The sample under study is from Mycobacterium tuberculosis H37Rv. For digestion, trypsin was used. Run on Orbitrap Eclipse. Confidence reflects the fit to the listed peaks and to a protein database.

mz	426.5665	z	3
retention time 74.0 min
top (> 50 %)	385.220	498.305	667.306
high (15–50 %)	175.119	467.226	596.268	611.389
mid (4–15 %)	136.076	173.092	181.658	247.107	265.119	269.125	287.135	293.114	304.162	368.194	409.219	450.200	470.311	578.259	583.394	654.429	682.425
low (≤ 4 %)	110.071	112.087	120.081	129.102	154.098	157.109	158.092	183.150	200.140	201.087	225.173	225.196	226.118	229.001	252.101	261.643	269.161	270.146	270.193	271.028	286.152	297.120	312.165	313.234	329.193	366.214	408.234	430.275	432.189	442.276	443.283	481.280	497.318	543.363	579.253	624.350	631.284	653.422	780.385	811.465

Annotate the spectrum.
  112.087 immonium R-NH3
  136.076 immonium Y
  157.109 y1-H2O
  158.092 y1-NH3
  173.092 int. AE-CO
  175.119 y1
  201.087 int. AE
  265.119 int. EY-CO
  270.193 b2
  286.152 y2-H2O
  287.135 y2-NH3
  293.114 int. EY
  304.162 y2
  368.194 b3-NH3
  385.220 b3
  450.200 y3-NH3
  467.226 y3
  470.311 a4
  481.280 b4-NH3
  498.305 b4
  578.259 y4-H2O
  583.394 a5
  596.268 y4
  611.389 b5
  654.429 a6
  667.306 y5
  682.425 b6
  780.385 y6
  811.465 b7

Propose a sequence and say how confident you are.
RIDILAEYER (99%)

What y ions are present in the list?
y1, y2, y3, y4, y5 and y6.

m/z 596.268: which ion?
Peak at m/z 596.268, assigned y4: the last 4 residues (EYER), charge 1+.

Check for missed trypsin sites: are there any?
1, on the C-terminal side of R1.